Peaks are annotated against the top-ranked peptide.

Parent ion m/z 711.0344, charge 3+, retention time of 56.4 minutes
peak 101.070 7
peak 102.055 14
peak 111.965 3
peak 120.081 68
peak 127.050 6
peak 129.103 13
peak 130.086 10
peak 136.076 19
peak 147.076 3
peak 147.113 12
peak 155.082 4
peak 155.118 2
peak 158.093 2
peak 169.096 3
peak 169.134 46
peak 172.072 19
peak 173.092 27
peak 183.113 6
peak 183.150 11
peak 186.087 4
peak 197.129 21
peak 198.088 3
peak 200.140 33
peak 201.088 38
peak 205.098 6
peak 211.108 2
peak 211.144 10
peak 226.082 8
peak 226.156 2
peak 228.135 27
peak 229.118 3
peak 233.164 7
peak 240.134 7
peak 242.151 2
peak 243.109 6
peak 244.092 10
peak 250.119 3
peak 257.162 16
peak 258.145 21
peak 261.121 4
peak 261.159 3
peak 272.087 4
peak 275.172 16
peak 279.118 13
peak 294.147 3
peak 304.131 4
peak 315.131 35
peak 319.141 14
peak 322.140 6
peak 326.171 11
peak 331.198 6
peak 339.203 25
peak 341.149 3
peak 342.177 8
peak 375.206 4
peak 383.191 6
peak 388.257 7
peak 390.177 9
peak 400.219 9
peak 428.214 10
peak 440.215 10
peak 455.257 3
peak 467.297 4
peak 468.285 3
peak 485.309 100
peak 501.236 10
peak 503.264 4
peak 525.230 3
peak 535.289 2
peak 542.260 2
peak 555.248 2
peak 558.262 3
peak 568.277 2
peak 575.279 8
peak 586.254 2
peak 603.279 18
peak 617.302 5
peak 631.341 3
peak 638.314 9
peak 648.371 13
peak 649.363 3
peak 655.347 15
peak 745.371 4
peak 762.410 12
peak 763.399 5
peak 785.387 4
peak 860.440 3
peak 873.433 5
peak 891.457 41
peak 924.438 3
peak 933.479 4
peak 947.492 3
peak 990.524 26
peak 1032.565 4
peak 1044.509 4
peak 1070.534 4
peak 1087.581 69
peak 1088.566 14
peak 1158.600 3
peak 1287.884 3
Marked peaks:
  147.113 y1 +K
  275.172 y2 +Q
  388.257 y3 +L
  485.309 y4 +P
  648.371 y5 +Y
  762.410 y6 +N
  891.457 y7 +E
  990.524 y8 +V
  1087.581 y9 +P
  1158.600 y10 +A
  201.088 b2 +AE
  315.131 b3 +N
  428.214 b4 +I
  542.260 b5 +N
  655.347 b6 +L
  1044.509 b10
  129.103 y1-H2O
  130.086 y1-NH3
  257.162 y2-H2O
  258.145 y2-NH3
  467.297 y4-H2O
  468.285 y4-NH3
  631.341 y5-NH3
  535.289 y9-H2O 2+
  525.230 b5-NH3
  638.314 b6-NH3
  785.387 b7-NH3
  173.092 a2
  400.219 a4
  158.093 internal-NA-CO
  169.096 internal-AP
  169.134 internal-PV-CO
  172.072 internal-GN
  183.150 internal-PL-CO
  186.087 internal-NA
  197.129 internal-PV
  200.140 internal-NI-CO
  205.098 internal-FG
  211.108 internal-VE-H2O
  211.144 internal-PL
  226.082 internal-EN-H2O
  228.135 internal-NI
  229.118 internal-VE
  233.164 internal-LF-CO
  242.151 internal-LQ
  243.109 internal-GNA
  244.092 internal-EN
  261.121 internal-YP
  261.159 internal-LF
  319.141 internal-FGN
  326.171 internal-PVE
  339.203 internal-PLQ
  342.177 internal-NIN
  375.206 internal-NLF
  390.177 internal-FGNA
  440.215 internal-PVEN
  603.279 internal-PVENY
  101.070 immonium Q
  102.055 immonium E
  120.081 immonium F
  136.076 immonium Y
Suggested sequence: AENINLFGNAPVENYPLQK (99%)
Modifications: none
Theoretical neutral mass: 2130.0746 Da
Mass error: +3.2 ppm
Matched intensity: 84%
Cleavages seen: 15 of 18
Order not shown by the fragments: A1-E2, F7-N9

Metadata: Proteins were proteolysed with trypsin. Instrument: Q Exactive.